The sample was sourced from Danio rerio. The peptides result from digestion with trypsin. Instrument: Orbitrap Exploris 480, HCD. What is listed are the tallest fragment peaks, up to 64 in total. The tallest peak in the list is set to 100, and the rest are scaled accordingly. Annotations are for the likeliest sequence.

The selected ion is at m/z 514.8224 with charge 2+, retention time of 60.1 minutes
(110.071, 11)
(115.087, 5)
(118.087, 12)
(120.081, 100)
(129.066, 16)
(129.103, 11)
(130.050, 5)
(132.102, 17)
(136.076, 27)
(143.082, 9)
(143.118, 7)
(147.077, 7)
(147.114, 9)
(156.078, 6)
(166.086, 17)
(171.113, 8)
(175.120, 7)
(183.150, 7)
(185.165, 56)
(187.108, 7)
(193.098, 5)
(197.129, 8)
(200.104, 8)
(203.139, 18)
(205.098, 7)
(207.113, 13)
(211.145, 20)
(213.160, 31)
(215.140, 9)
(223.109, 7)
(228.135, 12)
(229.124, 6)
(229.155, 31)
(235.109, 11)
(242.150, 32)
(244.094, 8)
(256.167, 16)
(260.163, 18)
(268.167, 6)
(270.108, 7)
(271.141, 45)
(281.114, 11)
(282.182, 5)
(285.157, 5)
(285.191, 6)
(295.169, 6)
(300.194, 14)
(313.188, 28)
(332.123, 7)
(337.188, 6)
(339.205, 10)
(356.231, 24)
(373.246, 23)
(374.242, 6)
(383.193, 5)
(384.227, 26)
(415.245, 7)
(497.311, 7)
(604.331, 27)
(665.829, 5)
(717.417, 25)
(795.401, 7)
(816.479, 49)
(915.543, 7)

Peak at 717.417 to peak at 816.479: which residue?
The residue matching the gap of 99.062 is valine (V), residue mass 99.068.

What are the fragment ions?
y1 +K (147.114), y4 +AGV (374.242), y6 +TE (604.331), y7 +I (717.417), y8 +V (816.479), y9 +V (915.543), b2 +LV (213.160), y1-H2O (129.103), y2-NH3 (229.155), y3-H2O (285.191), y4-H2O (356.231), a2 (185.165), AGV internal (228.135)

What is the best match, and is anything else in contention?
LVVITEAGVK, firm

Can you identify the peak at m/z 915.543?
Ion y9 is the peak at m/z 915.543: the last 9 residues (VVITEAGVK), charge 1+.

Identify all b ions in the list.
b2.